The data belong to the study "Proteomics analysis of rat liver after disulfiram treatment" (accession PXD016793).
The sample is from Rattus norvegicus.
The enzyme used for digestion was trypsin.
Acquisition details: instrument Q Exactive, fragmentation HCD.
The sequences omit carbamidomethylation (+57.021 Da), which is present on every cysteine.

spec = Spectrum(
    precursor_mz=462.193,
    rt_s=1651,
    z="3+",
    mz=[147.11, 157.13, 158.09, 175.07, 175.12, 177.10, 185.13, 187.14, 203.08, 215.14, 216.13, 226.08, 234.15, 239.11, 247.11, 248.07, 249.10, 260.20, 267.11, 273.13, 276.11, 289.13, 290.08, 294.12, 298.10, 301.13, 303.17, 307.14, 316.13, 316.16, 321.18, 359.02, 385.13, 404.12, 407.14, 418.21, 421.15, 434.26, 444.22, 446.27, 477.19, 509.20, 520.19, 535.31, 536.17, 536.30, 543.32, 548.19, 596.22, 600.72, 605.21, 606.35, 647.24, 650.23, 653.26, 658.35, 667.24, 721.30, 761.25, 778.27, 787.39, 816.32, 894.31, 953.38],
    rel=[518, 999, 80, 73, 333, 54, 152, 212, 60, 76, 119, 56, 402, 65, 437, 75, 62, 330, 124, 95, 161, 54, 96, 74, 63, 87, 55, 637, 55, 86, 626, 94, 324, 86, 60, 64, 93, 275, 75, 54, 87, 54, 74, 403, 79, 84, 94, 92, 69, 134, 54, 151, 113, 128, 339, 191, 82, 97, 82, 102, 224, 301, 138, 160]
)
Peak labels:
- y_1+, 147.11
- a_2+, 157.13
- b_2+, 185.13
- y_2-H2O+, 289.13
- y_2+, 307.14
- SCH internal, 385.13
- y_8++, 477.19
- y_4+, 509.20
- SCHY internal, 548.19
- y_10++, 600.72
- y_6+, 653.26
- y_7+, 816.32
- y_8+, 953.38
Best candidate: AISCHYGSSDCK (99%)
Mods: only the fixed ones
Molecular formula: C55H85N17O21S2
Calculated mass: 1383.5547 Da
Cleavages seen: 7 of 11
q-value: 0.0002
Protein: Phytanoyl-CoA dioxygenase, peroxisomal (Phyh, P57093)
Location: 277-288
Species: Rattus norvegicus
Stretches of unproven order: A1-I2, S3-C4, G7-S8, S9-D10